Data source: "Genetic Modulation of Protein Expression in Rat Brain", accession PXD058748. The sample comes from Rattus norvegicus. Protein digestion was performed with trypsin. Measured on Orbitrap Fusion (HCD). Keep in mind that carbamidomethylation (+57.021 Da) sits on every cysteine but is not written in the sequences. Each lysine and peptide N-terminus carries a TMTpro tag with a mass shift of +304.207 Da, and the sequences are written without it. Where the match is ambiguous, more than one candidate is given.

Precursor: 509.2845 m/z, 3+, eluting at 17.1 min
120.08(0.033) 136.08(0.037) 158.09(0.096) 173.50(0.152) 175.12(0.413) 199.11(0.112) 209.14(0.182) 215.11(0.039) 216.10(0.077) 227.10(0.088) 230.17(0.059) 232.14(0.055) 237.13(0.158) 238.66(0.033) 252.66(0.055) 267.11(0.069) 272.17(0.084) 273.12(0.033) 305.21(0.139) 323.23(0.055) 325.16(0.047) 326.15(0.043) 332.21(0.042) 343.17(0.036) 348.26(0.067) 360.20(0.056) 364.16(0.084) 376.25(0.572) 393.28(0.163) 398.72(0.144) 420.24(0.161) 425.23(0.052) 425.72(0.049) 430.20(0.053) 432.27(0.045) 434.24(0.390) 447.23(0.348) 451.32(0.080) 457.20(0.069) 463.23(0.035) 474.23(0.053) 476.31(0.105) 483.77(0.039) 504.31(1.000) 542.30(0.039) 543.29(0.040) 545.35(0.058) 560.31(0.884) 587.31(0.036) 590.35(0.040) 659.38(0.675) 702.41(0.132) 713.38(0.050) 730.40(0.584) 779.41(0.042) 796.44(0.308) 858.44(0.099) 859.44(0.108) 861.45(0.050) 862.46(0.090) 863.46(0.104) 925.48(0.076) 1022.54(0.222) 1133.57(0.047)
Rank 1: AQPEHVISQGR (prob. 99%)
Modified residues: only the fixed ones
Monoisotopic mass: 1524.8333 Da
Mass error: -1.1 ppm
Share of listed intensity explained: 81%
Backbone bonds with an ion: 10 of 10
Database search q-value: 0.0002
Protein: 3-mercaptopyruvate sulfurtransferase (Mpst, P97532)
Organism: Rattus norvegicus
Observed mass: 1524.832 Da
Stretches of unproven order: none
Assignments:
158.09  y1-NH3
175.12  y1
199.11  int(PE-CO)
209.14  int(HV-CO)
215.11  y2-NH3
216.10  int(SQ)
227.10  int(PE)
232.14  y2
237.13  int(HV)
267.11  int(EH)
273.12  int(SQG)
305.21  intact tag
343.17  y3-NH3
348.26  a1
360.20  y3
364.16  int(PEH)
376.25  b1
398.72  y7(2+)
425.23  b5-H2O(2+)
425.72  b5-NH3(2+)
430.20  y4-NH3
434.24  b5(2+)
447.23  y4
463.23  int(PEHV)
476.31  a2
483.77  b6(2+)
504.31  b2
542.30  y5-H2O
543.29  y5-NH3
560.31  y5
659.38  y6
702.41  a4
713.38  b4-NH3
730.40  b4
779.41  y7-NH3
796.44  y7
925.48  y8
1022.54  y9
1133.57  y10-NH3